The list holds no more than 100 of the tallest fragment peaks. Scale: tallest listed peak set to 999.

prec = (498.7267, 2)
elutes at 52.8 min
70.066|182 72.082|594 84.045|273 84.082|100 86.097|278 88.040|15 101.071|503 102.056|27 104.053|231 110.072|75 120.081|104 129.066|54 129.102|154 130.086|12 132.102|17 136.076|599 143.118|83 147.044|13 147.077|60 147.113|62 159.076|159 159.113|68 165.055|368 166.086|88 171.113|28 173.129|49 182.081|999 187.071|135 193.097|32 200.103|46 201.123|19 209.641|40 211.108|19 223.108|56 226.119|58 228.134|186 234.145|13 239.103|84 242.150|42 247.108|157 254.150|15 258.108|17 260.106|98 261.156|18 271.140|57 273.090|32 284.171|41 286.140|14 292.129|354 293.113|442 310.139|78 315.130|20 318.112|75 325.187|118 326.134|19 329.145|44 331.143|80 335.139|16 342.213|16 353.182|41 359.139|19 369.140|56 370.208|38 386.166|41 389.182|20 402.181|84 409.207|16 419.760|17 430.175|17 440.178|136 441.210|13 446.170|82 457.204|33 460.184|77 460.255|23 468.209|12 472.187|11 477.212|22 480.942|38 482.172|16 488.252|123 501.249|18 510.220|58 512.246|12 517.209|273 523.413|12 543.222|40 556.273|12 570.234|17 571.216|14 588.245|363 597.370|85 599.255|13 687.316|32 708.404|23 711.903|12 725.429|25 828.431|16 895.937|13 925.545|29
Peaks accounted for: y1 182.08, y2 310.14, y3 409.21, b2 187.07, b3 318.11, b4 446.17, b5 517.21, b6 588.25, b7 687.32, y2-H2O 292.13, y2-NH3 293.11, b6-H2O 570.23, b6-NH3 571.22, a1 88.04, a2 159.08, internal-AV-CO 143.12, internal-AV 171.11, internal-QA 200.10, internal-VQ 228.13, internal-AAV 242.15, internal-MQ 260.11, internal-QAA 271.14, internal-AMQ 331.14, internal-QAAV 370.21, internal-AMQA 402.18, immonium V 72.08, immonium Q-NH3 84.05, immonium Q 101.07, immonium M 104.05, immonium Y 136.08
Candidate sequences:
1. DAMQAAVQY [0.99]
Modified residues: none
Formula: C42H65N11O15S
Calculated monoisotopic mass: 995.4382 Da
Precursor error: +0.6 ppm
Share of listed intensity explained: 62%
From protein: Microtubule-actin cross-linking factor 1, isoforms 6/7 (MACF1, O94854)
Position in protein: 2237-2245
Measured neutral mass: 995.439 Da

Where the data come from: The sample was obtained from Homo sapiens. Proteogenomic study of the MHC class I immunopeptidome of primary non-small cell lung cancer tumors, using sample-specific RNA-seq databases to identify MHC I-associated peptides and classify them as mutated or unmutated tumor antigens. All runs are tumor samples from individual patients, some injected twice, with no treatment or control groups. Experimental condition: material: lung tumor tissue; clinical group: non-small cell lung carcinoma; extract: MHC class I immunoprecipitation (W6/32), eluted peptides. Enzyme: none (no digestion step). These spectra were measured on orbitrap.